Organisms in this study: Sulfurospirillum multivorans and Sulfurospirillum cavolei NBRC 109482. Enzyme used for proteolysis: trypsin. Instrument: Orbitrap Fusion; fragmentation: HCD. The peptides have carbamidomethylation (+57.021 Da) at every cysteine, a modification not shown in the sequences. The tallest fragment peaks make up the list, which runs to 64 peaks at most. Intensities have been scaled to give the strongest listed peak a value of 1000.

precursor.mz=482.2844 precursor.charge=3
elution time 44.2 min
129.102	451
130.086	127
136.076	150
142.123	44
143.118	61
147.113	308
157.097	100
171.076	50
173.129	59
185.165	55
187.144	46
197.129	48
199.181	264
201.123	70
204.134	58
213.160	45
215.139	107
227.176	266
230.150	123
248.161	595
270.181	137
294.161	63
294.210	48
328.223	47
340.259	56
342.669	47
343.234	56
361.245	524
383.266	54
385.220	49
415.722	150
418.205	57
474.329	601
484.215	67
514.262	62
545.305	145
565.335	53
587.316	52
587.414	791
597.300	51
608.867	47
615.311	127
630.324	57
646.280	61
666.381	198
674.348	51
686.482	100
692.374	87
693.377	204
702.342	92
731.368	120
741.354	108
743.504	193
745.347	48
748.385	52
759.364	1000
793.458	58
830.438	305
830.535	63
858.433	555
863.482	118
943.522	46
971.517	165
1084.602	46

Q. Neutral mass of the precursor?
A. Computed: 1443.831 Da. Method: (m/z − 1.00728) × 3.

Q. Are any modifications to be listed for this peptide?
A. Negative.

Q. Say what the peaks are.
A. {"147.113": "y1 +K", "248.161": "y2 +T", "361.245": "y3 +L", "474.329": "y4 +L", "587.414": "y5 +L", "294.210": "y5++", "686.482": "y6 +V", "743.504": "y7 +G", "830.535": "y8 +S", "608.867": "y11++ +RET", "666.381": "y12++ +D", "385.220": "b3 +LDR", "514.262": "b4 +E", "615.311": "b5 +T", "702.342": "b6 +S", "759.364": "b7 +G", "858.433": "b8 +V", "971.517": "b9 +L", "1084.602": "b10 +L", "129.102": "y1-H2O", "130.086": "y1-NH3", "230.150": "y2-H2O", "343.234": "y3-H2O", "597.300": "b5-H2O", "342.669": "b6-H2O++", "741.354": "b7-H2O", "201.123": "a2", "587.316": "a5", "674.348": "a6", "731.368": "a7", "830.438": "a8", "943.522": "a9", "157.097": "internal GV", "185.165": "internal VL-CO", "187.144": "internal LT-CO", "197.129": "internal LT-H2O", "199.181": "internal LL-CO", "213.160": "internal VL", "215.139": "internal LT", "227.176": "internal LL", "270.181": "internal GVL", "328.223": "internal LLT", "340.259": "internal LLL", "383.266": "internal GVLL"}

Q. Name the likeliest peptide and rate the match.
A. LDRETSGVLLLTK
Reliability: secure

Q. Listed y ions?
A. y1, y2, y3, y4, y5, y6, y7, y8, y11 and y12.

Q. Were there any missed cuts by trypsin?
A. 1 missed: after R3.